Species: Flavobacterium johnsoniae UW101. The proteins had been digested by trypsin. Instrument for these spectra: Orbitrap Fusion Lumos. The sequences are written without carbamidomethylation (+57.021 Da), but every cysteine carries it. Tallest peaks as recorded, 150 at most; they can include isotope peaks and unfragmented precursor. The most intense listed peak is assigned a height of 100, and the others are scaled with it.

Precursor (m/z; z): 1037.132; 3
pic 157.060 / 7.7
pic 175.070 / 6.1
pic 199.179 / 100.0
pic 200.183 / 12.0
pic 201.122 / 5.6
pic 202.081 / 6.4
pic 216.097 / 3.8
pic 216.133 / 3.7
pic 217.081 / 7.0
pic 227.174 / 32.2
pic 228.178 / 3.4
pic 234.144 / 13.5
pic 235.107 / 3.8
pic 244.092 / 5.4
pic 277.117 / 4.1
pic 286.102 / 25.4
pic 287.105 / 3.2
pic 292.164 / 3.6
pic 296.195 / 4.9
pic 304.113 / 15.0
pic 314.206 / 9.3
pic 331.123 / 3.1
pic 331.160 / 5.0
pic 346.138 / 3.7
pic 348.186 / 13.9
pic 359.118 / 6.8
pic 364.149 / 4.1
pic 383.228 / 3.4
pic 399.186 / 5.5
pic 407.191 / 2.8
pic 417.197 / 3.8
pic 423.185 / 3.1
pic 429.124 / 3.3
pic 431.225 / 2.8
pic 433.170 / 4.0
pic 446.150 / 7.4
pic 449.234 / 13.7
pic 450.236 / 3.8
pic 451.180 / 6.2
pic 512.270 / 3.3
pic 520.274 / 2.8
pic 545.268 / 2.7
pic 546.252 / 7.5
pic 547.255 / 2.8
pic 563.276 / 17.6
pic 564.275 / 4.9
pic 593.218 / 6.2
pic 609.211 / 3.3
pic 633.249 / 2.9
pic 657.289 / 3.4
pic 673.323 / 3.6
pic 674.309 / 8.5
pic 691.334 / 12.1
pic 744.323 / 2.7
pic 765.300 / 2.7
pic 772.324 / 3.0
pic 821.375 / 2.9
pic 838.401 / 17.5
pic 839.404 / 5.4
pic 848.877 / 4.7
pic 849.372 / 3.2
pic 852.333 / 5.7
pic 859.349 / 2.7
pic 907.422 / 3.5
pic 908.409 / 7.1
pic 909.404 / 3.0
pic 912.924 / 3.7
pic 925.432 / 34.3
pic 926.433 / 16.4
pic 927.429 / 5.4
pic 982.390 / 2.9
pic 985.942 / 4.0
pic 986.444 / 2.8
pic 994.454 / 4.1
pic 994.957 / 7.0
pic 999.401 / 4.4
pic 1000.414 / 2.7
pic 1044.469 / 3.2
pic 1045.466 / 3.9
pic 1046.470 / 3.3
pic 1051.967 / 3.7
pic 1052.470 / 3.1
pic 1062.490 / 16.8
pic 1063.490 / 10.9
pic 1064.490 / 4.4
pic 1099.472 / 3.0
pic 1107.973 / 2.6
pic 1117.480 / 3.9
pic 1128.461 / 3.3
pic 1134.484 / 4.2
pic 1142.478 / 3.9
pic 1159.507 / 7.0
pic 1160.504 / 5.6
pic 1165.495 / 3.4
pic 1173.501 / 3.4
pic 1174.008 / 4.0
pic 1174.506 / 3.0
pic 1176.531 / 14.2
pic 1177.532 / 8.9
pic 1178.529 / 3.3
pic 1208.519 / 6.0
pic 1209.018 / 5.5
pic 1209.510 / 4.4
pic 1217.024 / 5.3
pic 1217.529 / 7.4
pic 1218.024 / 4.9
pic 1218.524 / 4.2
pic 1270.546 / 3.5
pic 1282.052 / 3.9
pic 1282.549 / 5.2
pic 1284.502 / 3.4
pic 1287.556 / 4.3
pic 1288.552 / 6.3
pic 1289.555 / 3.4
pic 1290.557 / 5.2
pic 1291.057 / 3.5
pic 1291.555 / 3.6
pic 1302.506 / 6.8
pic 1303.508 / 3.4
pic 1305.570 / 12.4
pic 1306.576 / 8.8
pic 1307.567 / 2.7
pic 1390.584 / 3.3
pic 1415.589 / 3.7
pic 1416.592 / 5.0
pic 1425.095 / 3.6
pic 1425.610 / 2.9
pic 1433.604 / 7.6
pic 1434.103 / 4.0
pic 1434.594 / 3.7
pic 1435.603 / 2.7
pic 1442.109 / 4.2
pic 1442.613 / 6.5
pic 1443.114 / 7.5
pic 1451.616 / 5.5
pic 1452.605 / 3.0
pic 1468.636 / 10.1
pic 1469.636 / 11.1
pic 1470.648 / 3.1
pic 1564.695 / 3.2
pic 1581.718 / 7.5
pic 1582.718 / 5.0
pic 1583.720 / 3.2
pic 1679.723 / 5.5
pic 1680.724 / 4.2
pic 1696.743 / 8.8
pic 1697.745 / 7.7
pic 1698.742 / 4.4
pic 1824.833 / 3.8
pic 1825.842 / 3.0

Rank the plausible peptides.
1) LISSEFSNEDYKDLYENHSFQNTNSK - confident, 99%

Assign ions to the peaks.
[(199.179, "a2"), (925.432, "y8"), (227.174, "b2"), (286.102, "internal-SSE-18"), (563.276, "y5"), (838.401, "y7"), (1062.490, "y9"), (926.433, "y8 isotope"), (304.113, "internal-SSE"), (1176.531, "y10"), (348.186, "y3"), (449.234, "y4"), (234.144, "y2"), (1305.570, "y11"), (691.334, "y6"), (200.183, "a2 isotope"), (1469.636, "y12 isotope"), (1063.490, "y9 isotope"), (1468.636, "y12"), (314.206, "b3"), (1177.532, "y10 isotope"), (1306.576, "y11 isotope"), (1696.743, "y14"), (674.309, "y6-17"), (157.060, "internal-SS-18"), (1697.745, "y14 isotope"), (1433.604, "y24-17^2+"), (1443.114, "y24^2+ 2nd isotope"), (546.252, "y5-17"), (1581.718, "y13"), (1217.529, "y20^2+ isotope"), (446.150, "internal-SNED"), (908.409, "y8-17"), (994.957, "y16^2+ isotope"), (217.081, "internal-SE"), (1159.507, "y10-17"), (359.118, "internal-NED"), (1442.613, "y24^2+ isotope"), (202.081, "internal-SN"), (1288.552, "y11-17"), (451.180, "internal-SSEF"), (175.070, "internal-SS"), (1208.519, "y20-17^2+"), (201.122, "internal-IS"), (1160.504, "y10-17 isotope"), (1451.616, "y12-17"), (1679.723, "y14-17"), (1209.018, "y20-17^2+ isotope"), (927.429, "y8 2nd isotope"), (839.404, "y7 isotope"), (244.092, "internal-NE"), (1217.024, "y20^2+"), (1290.557, "y21^2+"), (1282.549, "y21-17^2+ isotope"), (331.160, "y3-17"), (1582.718, "y13 isotope"), (564.275, "y5 isotope"), (1218.024, "y20^2+ 2nd isotope"), (296.195, "b3-18"), (848.877, "y14^2+"), (1209.510, "y20-17^2+ 2nd isotope"), (1064.490, "y9 2nd isotope"), (1698.742, "y14 2nd isotope"), (1287.556, "y11-18"), (1442.109, "y24^2+"), (1680.724, "y14-17 isotope"), (1218.524, "y20^2+ 3rd isotope"), (277.117, "internal-EF"), (364.149, "internal-SEF"), (994.454, "y16^2+"), (1434.103, "y24-17^2+ isotope"), (985.942, "y16-17^2+"), (1174.008, "y19^2+ isotope"), (1282.052, "y21-17^2+"), (1045.466, "y9-17"), (417.197, "internal-ISSE"), (1824.833, "y15"), (216.097, "internal-NT"), (450.236, "y4 isotope"), (235.107, "internal-FS"), (346.138, "internal-SEF-18"), (1434.594, "y24-17^2+ 2nd isotope"), (1051.967, "y17^2+"), (216.133, "y2-18"), (912.924, "y15^2+"), (1291.555, "y21^2+ 2nd isotope"), (292.164, "internal-YK"), (673.323, "y6-18"), (1291.057, "y21^2+ isotope"), (907.422, "y8-18"), (383.228, "b4-18"), (1173.501, "y19^2+"), (1289.555, "y11-17 isotope"), (228.178, "b2 isotope"), (1046.470, "y9-17 isotope"), (512.270, "b5-18"), (1178.529, "y10 2nd isotope"), (849.372, "y14^2+ isotope"), (287.105, "internal-SSE-18 isotope"), (1044.469, "y9-18"), (1564.695, "y13-17"), (1583.720, "y13 2nd isotope"), (1052.470, "y17^2+ isotope"), (331.123, "internal-SNE"), (1470.648, "y12 2nd isotope"), (1825.842, "y15 isotope"), (1174.506, "y19^2+ 2nd isotope"), (821.375, "b14^2+"), (547.255, "y5-17 isotope"), (431.225, "y4-18"), (986.444, "y16-17^2+ isotope"), (520.274, "internal-YKDL"), (407.191, "internal-DYK"), (545.268, "y5-18"), (1107.973, "y18-17^2+")]

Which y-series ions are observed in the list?
y2, y3, y4, y5, y6, y7, y8, y9, y10, y11, y12, y13, y14, y15, y16, y17, y19, y20, y21 and y24.

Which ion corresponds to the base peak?
Ion: a2. m/z: 199.179. Corresponds to the first 2 residues (LI), charge 1+, minus CO.

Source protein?
DNA 3'-5' helicase (Fjoh_0699, A5FM41), residues 478 to 503.